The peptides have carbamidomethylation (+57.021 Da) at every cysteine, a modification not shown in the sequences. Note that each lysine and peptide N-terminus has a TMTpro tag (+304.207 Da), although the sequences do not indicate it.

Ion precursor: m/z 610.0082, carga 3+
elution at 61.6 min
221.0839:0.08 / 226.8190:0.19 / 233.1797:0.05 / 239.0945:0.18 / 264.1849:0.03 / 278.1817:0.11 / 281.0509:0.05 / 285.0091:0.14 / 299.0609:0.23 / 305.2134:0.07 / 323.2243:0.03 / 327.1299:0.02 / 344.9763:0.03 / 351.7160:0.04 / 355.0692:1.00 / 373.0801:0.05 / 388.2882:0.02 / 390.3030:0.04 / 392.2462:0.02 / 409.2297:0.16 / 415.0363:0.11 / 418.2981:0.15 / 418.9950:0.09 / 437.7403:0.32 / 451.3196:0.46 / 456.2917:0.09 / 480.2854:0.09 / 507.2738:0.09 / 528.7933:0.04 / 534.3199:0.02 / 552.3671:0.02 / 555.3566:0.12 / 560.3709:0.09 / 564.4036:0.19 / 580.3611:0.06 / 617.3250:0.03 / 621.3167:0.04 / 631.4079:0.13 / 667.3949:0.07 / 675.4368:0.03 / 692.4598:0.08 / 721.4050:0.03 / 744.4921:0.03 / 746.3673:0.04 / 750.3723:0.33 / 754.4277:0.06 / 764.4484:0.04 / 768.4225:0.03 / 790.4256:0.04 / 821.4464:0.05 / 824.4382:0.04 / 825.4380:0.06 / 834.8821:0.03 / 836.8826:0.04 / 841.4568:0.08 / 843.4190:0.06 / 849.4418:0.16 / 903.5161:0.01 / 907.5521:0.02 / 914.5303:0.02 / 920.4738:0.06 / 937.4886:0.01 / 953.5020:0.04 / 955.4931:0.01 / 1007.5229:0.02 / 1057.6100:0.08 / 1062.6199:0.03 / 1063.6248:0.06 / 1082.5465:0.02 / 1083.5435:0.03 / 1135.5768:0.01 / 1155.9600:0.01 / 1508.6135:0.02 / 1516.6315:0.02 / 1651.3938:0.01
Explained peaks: 278.1817 -> b2^2 | 305.2134 -> cleaved tag | 351.7160 -> b3^2 | 390.3030 -> a1 | 409.2297 -> b4^2 | 418.2981 -> b1 | 437.7403 -> b5^2 | 451.3196 -> y1 | 528.7933 -> b7-H2O^2 | 555.3566 -> b2 | 580.3611 -> y2 | 667.3949 -> y3 | 754.4277 -> y4 | 824.4382 -> y5-NH3 | 841.4568 -> y5
Best candidate: IHFDGLSSSEK 99%
Modifications: only the fixed ones
Molecular formula: C69[13C]14H132N16[15N]4O25
Precursor error: +0.2 ppm
Intensity explained: 28%
Bond coverage: 10 of 10
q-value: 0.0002
Protein match: PilZ domain-containing protein (Bd2524, Q6MK86)
Organism: Bdellovibrio bacteriovorus
Observed mass: 1827.003 Da
Stretches of unproven order: none
Apparently also in the isolation window: LAAALEQGSSHPLAR (3+), giving 456.2917 -> y4 | 560.3709 -> b3 | 631.4079 -> b4 | 744.4921 -> b5

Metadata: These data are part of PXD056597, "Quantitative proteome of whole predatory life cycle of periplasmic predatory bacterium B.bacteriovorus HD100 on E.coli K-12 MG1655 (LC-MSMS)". The sample was taken from Bdellovibrio bacteriovorus HD100. The protein sample was treated with trypsin for digestion. Spectrometer: Orbitrap Fusion Lumos.